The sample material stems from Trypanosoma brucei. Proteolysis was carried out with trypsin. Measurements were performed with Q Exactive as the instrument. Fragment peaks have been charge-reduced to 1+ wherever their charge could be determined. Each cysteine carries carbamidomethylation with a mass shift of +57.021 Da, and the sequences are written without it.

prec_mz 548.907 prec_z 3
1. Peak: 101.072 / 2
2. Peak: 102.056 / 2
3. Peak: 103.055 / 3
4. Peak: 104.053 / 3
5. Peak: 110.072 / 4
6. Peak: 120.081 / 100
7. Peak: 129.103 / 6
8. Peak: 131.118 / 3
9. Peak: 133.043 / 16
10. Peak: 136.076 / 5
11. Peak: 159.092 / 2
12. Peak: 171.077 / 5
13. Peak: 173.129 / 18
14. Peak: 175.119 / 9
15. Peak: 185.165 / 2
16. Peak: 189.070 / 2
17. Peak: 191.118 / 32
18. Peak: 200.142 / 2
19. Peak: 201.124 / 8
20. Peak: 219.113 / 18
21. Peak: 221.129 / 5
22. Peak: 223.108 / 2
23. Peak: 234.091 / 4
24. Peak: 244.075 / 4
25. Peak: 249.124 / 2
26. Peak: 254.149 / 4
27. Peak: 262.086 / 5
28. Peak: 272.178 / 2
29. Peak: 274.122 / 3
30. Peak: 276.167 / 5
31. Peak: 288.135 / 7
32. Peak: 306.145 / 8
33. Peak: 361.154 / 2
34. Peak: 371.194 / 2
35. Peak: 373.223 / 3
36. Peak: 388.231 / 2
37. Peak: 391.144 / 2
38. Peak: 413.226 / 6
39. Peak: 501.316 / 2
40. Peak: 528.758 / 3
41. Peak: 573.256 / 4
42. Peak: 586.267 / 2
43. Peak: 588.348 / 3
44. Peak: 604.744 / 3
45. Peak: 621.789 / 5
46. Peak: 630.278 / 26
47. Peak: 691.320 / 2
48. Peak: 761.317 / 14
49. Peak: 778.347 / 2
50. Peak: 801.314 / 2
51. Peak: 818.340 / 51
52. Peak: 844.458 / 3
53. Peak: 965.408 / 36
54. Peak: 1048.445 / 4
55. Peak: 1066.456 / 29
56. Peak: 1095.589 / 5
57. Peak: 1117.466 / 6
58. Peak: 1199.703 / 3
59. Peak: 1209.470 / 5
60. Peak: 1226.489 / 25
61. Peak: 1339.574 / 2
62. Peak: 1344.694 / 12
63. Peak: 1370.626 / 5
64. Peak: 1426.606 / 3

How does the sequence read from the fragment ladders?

The neutral mass calculated from the precursor m/z 548.907 and charge 3+ is 1643.699 Da.

y ions: C-terminus first, starting mass water plus a proton (19.018):
y1 175.119: +156.101 = R
y2 276.167: +101.048 = T
y3 413.226: +137.059 = H
y4 573.256: +160.030 = C(+57.02)
y5 630.278: +57.022 = G
y6 761.317: +131.039 = M
y7 818.340: +57.023 = G
y8 965.408: +147.068 = F
y9 1066.456: +101.048 = T
y10 1226.489: +160.033 = C(+57.02)
y11 1339.574: +113.085 = L/I
y12 1426.606: +87.032 = S
Difference between MH+ and the last y ion: 218.10 = possibly A + F

b series, read from the N-terminus, beginning at a proton (1.007):
b2 219.113: +218.106 = possibly A + F
b3 306.145: +87.032 = S

These singly charged ions give only part of the sequence: [218.106 Da]SLCTFGMGCHTR. L = Leu or Ile.

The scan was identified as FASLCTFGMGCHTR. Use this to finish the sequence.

Gap 218.106 -> FA (218.106)
Peptide mass: 1643.701 Da (calculated).

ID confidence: secure
Fragment ions: 104.05: immonium M, 110.07: immonium H, 120.08: immonium F, 133.04: immonium C(cam), 173.13: internal-SL-CO, 175.12: y1, 189.07: internal-GM, 191.12: a2, 201.12: internal-SL, 219.11: b2, 221.13: internal-TF-CO, 234.09: internal-CT-CO, 244.08: internal-CT-H2O, 249.12: internal-TF, 262.09: internal-CT, 274.12: internal-LC, 276.17: y2, 288.14: b3-H2O, 306.15: b3, 361.15: internal-SLC, 413.23: y3, 573.26: y4, 604.74: y10-H2O++, 630.28: y5, 761.32: y6, 801.31: y7-NH3, 818.34: y7, 965.41: y8, 1048.45: y9-H2O, 1066.46: y9, 1209.47: y10-NH3, 1226.49: y10, 1339.57: y11, 1426.61: y12